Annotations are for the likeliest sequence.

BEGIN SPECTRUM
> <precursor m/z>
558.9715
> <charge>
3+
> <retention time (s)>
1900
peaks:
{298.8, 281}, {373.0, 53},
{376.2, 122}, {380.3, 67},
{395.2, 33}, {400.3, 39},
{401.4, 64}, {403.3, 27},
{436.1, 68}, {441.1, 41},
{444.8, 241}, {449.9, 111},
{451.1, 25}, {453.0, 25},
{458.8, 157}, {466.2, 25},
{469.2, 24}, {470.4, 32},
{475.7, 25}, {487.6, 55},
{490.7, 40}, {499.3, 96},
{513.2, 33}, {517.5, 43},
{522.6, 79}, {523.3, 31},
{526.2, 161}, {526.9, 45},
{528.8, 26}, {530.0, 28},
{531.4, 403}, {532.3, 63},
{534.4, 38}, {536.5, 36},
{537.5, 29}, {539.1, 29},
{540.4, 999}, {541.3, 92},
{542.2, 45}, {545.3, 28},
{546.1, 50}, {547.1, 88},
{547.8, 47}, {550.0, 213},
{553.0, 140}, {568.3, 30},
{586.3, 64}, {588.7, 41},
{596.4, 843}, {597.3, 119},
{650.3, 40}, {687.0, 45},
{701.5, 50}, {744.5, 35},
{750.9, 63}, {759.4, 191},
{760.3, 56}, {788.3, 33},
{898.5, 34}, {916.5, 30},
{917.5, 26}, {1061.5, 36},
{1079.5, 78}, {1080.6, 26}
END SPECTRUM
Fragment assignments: 499.3 -> y_4, 596.4 -> y_5, 298.8 -> y_5²⁺, 759.4 -> y_6, 380.3 -> y_6²⁺, 545.3 -> y_9²⁺, 701.5 -> b_4, 788.3 -> b_5, 916.5 -> b_6, 458.8 -> b_6²⁺, 1079.5 -> b_7, 540.4 -> b_7²⁺, 687.0 -> b_10²⁺, 750.9 -> b_11²⁺, 469.2 -> b_2-H2O, 568.3 -> b_3-H2O, 898.5 -> b_6-H2O, 449.9 -> b_6-H2O²⁺, 1061.5 -> b_7-H2O, 531.4 -> b_7-H2O²⁺, 553.0 -> precursor-H2O³⁺, 597.3 -> y_5 M+1, 760.3 -> y_6 M+1, 1080.6 -> b_7 M+1
Proposed sequence: EK[TMT6plex]VDSQYPPVQR [99%]
Modified residues: a TMT 6/10/11-plex tag on K2 | Precursor error: -0.8 ppm | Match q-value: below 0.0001 | Protein match: Nuclear pore complex protein Nup153 (NUP153, P49790) | Species: Homo sapiens | Observed mass: 1673.893 Da | Order not fixed by the main ion series: E1-V3, P9-V10

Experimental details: Sample: Homo sapiens. Conditions of this sample: strain: SH-SY5Y; material: cell lysate; extract: streptavidin enrichment of probe-labelled proteins. The proteins were cleaved with trypsin. The measurements used Orbitrap Fusion Lumos as the mass spectrometer and CID for fragmentation. Expect fragment mass errors of up to 0.5 m/z.